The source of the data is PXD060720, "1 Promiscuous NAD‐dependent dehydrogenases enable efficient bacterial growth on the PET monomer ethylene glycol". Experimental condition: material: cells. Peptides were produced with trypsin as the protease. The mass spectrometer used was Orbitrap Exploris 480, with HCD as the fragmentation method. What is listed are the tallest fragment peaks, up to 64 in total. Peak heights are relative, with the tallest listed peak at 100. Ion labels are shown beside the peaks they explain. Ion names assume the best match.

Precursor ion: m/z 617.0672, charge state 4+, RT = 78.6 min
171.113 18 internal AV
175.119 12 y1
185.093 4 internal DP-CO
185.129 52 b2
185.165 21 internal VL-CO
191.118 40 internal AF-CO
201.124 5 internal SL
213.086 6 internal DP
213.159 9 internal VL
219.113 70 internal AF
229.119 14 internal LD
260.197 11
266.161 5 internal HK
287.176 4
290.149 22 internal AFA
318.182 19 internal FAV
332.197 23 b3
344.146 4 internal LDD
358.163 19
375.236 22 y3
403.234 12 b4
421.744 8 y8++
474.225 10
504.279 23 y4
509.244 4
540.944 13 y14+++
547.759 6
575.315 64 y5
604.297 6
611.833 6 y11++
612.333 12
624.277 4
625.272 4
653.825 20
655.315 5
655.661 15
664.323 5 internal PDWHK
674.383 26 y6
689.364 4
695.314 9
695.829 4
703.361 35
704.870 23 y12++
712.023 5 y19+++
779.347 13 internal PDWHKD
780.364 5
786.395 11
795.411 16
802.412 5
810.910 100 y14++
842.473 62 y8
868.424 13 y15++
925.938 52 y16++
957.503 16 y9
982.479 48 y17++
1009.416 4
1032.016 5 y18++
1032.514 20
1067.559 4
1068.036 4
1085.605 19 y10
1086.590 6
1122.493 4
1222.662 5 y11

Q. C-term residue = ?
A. Arginine (R).

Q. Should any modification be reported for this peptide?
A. No, nothing to report.

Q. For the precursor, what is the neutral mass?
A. Using (m/z − 1.00728) × 4, the mass is 2464.240 Da.

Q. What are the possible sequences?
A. LAFAVLDDPDWHKDPAVAESLR - 0.99

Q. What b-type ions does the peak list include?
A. b2, b3 and b4.